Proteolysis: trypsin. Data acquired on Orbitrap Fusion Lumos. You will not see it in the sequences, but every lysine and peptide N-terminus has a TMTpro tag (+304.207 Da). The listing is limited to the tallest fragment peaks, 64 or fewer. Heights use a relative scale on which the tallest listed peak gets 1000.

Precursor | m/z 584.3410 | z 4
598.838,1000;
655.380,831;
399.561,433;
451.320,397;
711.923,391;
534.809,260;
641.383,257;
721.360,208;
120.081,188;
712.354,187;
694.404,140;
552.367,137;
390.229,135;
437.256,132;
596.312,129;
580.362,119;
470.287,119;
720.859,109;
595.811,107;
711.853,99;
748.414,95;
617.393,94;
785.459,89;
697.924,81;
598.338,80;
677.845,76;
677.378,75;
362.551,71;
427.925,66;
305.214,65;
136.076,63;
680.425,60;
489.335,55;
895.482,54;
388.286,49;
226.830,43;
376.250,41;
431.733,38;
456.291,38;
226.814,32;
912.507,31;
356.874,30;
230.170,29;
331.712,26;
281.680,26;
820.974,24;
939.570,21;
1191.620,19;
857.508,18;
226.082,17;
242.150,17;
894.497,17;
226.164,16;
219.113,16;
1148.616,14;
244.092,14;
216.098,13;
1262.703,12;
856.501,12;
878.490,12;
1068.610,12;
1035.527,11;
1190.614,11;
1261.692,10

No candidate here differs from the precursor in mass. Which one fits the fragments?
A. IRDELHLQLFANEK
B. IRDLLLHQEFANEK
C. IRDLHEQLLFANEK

Final answer: C, IRDLHEQLLFANEK. b and y ions with a match: 13 for A, 8 for B and 17 for C.

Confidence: 99%
Ions assigned:
ion	m/z
y(1)	451.320
y(1)++	226.164
y(2)	580.362
y(3)	694.404
y(5)	912.507
b(5)	939.570
b(5)++	470.287
b(6)	1068.610
b(6)++	534.809
b(6)+++	356.874
b(7)++	598.838
b(7)+++	399.561
b(8)++	655.380
b(8)+++	437.256
b(9)++	711.923
b(10)++	785.459
b(11)++	820.974
y(2)-H2O++	281.680
y(3)-NH3	677.378
y(4)-NH3	748.414
y(5)-H2O	894.497
y(5)-NH3	895.482
internal NE-CO	216.098
internal FA	219.113
internal NE-H2O	226.082
internal QL	242.150
internal NE	244.092
immonium F	120.081
tag ion	305.214